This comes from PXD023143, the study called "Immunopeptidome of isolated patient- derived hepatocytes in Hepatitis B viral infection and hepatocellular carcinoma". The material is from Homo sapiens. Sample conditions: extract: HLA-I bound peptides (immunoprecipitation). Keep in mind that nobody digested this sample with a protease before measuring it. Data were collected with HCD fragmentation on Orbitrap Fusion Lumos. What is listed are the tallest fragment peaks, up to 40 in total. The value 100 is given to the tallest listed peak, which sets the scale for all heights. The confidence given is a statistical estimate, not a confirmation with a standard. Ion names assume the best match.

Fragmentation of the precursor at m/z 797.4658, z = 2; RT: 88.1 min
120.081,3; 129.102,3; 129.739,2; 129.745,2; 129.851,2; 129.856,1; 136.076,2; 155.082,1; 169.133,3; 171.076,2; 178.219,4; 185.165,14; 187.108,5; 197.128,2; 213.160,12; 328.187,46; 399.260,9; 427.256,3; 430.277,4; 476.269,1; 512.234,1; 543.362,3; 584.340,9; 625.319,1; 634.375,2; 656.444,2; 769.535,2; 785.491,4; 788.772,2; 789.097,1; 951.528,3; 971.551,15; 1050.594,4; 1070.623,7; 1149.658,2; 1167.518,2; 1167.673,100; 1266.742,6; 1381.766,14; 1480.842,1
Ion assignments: 430.277 is y4 | 543.362 is y5 +L | 656.444 is y6 +L | 785.491 is y7 +E | 971.551 is y9 +GE | 1070.623 is y10 +V | 1167.673 is y11 +P | 584.340 is y11^2 | 1266.742 is y12 +V | 1381.766 is y13 +D | 1480.842 is y14 +V | 213.160 is b2 +IV | 328.187 is b3 +D | 427.256 is b4 +V | 1149.658 is y11-H2O | 185.165 is a2 | 399.260 is a4 | 169.133 is int VP-CO | 197.128 is int VP | 512.234 is int PVGEE | 625.319 is int PVGEEL
Top candidate: IVDVPVGEELLGRVV, probability 99%
Modifications: none | Elemental formula: C72H124N18O22 | Calculated mass: 1592.9138 Da | Precursor error: +2.1 ppm | Matched intensity: 86% | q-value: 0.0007 | Source protein: ATP synthase F(1) complex subunit alpha, mitochondrial (ATP5F1A, P25705) | Protein positions: 137-151 | Protein's organism: Homo sapiens | Order not shown by the fragments: G7-E8, G12-V15